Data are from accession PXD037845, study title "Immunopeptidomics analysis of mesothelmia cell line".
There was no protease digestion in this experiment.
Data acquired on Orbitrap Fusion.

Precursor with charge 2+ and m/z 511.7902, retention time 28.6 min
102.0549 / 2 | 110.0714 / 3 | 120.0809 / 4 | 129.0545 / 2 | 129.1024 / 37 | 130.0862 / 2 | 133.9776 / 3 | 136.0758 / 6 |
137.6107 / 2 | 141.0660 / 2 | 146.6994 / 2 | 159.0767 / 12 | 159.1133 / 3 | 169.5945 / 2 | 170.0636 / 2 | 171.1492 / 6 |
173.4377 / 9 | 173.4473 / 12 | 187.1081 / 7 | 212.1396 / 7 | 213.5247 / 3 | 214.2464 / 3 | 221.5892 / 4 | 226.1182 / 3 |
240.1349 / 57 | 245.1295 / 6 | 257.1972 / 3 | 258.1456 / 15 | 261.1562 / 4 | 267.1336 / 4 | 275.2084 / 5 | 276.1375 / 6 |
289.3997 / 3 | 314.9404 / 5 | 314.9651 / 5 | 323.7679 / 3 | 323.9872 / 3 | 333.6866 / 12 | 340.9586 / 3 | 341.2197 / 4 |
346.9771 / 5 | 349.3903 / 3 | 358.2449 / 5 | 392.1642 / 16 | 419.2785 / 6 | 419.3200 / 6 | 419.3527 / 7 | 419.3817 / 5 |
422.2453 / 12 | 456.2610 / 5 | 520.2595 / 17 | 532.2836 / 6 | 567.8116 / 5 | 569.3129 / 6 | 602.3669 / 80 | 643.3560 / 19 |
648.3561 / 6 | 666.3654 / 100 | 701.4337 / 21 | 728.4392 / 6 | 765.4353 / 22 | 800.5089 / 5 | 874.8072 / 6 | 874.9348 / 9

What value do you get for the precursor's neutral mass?
1021.566 Da, obtained as 2 × (m/z − 1.00728).

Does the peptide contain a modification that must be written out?
Yes, modified as follows: oxidation on M7.

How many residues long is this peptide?
The peptide has 9 residues.

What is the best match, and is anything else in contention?
ASVVPFM[Oxidation]KK
Confidence in the match: 99%

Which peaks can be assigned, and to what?
F immonium 120.0809 | y(1)-18 129.1024 | y(1)-17 130.0862 | b(2)-18 141.0660 | b(2) 159.0767 | b(3)-18 240.1349 | y(2)-18 257.1972 | b(3) 258.1456 | y(2) 275.2084 | y(5)(2+) 333.6866 | y(3)-64 358.2449 | PFM[Oxidation] internal 392.1642 | y(3) 422.2453 | PFM[Oxidation]K internal 520.2595 | y(4) 569.3129 | y(5)-64 602.3669 | y(5) 666.3654 | y(6)-64 701.4337 | y(6) 765.4353 | y(7)-64 800.5089

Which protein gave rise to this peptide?
Metal cation symporter ZIP14 (SLC39A14, Q15043), residues 172 to 180.

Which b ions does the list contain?
b2 and b3.